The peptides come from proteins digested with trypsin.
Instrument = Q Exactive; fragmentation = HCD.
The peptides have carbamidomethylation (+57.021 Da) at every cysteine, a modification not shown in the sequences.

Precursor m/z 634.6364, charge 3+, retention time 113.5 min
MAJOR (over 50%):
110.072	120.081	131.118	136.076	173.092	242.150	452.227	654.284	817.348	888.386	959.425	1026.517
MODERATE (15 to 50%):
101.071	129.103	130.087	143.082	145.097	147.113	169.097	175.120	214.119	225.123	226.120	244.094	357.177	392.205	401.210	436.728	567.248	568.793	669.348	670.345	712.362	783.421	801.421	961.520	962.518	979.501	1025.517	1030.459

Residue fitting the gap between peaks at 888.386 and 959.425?
Observed difference: 71.039. Matching residue: alanine (A). Residue mass: 71.037.

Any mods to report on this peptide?
No reportable modification.

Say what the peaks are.
136.076 Imm-Y; 143.082 int AA; 145.097 a2; 173.092 b2; 175.120 y1; 214.119 int AAA; 452.227 y4; 567.248 y5; 654.284 y6; 712.362 b9-H2O; 801.421 b10; 817.348 y7; 888.386 y8; 959.425 y9; 1030.459 y10

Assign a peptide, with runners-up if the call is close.
TATAATAAAAAAAAYSDGYGR - high, 99%

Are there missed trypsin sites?
None present.

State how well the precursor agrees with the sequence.
That is an error of -2.2 ppm, since the calculated m/z is 634.6378.

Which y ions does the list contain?
y1, y4, y5, y6, y7, y8, y9 and y10.